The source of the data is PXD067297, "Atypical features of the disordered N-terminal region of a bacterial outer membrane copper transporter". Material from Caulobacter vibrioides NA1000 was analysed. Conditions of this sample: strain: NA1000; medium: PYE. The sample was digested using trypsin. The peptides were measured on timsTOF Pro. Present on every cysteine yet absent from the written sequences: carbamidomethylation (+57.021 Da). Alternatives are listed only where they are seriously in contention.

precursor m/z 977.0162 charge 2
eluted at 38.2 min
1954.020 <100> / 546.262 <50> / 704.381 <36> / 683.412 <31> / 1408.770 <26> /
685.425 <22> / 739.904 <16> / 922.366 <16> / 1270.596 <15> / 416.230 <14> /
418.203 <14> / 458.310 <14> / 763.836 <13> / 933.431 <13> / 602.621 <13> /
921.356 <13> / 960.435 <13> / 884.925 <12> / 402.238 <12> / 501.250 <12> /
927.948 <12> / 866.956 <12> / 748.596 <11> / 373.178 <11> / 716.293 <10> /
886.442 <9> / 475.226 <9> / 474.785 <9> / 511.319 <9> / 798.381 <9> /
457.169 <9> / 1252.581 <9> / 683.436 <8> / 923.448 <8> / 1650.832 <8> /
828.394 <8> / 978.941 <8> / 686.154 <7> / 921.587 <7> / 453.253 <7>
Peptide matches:
- GFAAAGAPLDAEQAPALVQR [strong, 90%]
PTMs: none
Elemental formula: C86H137N25O27
Calculated monoisotopic mass: 1952.0116 Da
Error: +3.2 ppm
Explained intensity: 31%
Cleavages seen: 6 of 19
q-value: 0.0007
Protein match: Phosphoglycolate phosphatase (gph, Q9A5Z2)
Residues whose order the peaks leave open: G1-A5, P8-A14, P15-L17, Q19-R20
Fragment matches: {"546.262": "b7", "704.381": "y13++", "683.412": "y6", "739.904": "y14++", "1270.596": "b14", "418.203": "b5", "402.238": "y3", "475.226": "b6", "1252.581": "b14-H2O", "1650.832": "b18"}